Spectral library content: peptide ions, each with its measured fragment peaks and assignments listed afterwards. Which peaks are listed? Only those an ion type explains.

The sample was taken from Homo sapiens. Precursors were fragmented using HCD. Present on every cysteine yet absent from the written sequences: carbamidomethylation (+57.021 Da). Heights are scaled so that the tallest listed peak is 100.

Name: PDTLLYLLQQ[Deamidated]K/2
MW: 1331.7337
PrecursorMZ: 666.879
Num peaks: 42
129.103 20 y1-H2O
130.087 10 y1-NH3
136.077 16 immonium Y
147.114 10 y1
185.094 39 a2
187.145 13 int TL-CO
199.182 5 int LL-CO
213.089 90 b2
215.140 15 int TL
217.083 15 int DT
227.178 8 int LL
242.151 17 int LQ
249.161 14 int LY-CO
258.111 9 int QQ[Deamidated]
258.147 22 y2-H2O
276.157 9 y2
277.157 33 int LY
296.126 61 b3-H2O
310.215 10 int TLL-H2O
314.137 100 b3
328.225 9 int TLL
371.196 5 int LQQ[Deamidated]
386.205 34 y3-H2O
387.189 35 y3-NH3
390.241 23 int LLY
399.227 23 a4
404.216 25 y3
409.212 21 b4-H2O
427.222 28 b4
503.328 4 int LLYL
512.312 29 a5
517.302 44 y4
522.297 8 b5-H2O
540.310 10 b5
630.386 35 y5
685.361 4 b6-H2O
703.372 5 b6
793.451 87 y6
906.535 62 y7
1019.619 13 y8
1120.674 25 y9
1235.696 12 y10
Confidence: confident

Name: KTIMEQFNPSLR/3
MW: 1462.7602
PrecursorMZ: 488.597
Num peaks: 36
120.082 51 immonium F
158.093 4 y1-NH3
167.083 3 int PS-H2O
173.130 3 int SL-CO
175.120 17 y1
185.093 3 int PS
187.146 3 int TI-CO
201.125 2 int SL
212.141 2 b2-H2O
215.141 2 int TI
230.151 3 b2
236.649 14 y4++
240.100 6 int EQ-H2O
258.108 3 int EQ
261.092 4 int ME
262.121 5 int FN
271.178 3 y2-NH3
288.205 6 y2
325.226 2 b3-H2O
343.236 4 b3
358.210 2 y3-NH3
375.237 16 y3
389.151 4 int MEQ
454.279 10 y4-H2O
455.269 9 y4-NH3
472.291 100 y4
474.281 8 b4
569.310 5 y5-NH3
585.314 4 b5-H2O
586.335 21 y5
603.324 8 b5
713.371 6 b6-H2O
714.359 4 b6-NH3
731.382 8 b6
733.404 8 y6
878.451 2 b7
Confidence: confident

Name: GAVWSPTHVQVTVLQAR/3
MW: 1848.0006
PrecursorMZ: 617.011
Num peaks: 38
110.072 10 immonium H
129.066 6 b2
159.092 47 immonium W
175.120 8 y1
228.135 21 b3
237.135 3 int HV
239.114 3 int TH
258.161 7 int VW-CO
274.120 3 int WS
286.156 13 int VW
318.157 3 int PTH-H2O
336.168 4 int PTH
374.215 8 y3
414.216 14 b4
423.201 9 int SPTH
435.236 8 int PTHV
487.301 20 y4
523.268 3 b10-H2O++
563.293 3 int PTHVQ
575.841 39 y10++
586.369 11 y5
626.365 8 y11++
626.864 9 y11++ isotope
674.891 80 y12++
687.418 35 y6
709.397 3 y13-H2O++
709.899 12 y13-NH3++
718.407 100 y13++
786.482 31 y7
793.919 3 b15-NH3++
802.939 30 y14-NH3++
811.448 59 y14++
811.948 69 y14++ isotope
860.977 4 y15++
914.545 75 y8
1013.614 47 y9
1150.663 9 y10
1251.732 4 y11
Confidence: confident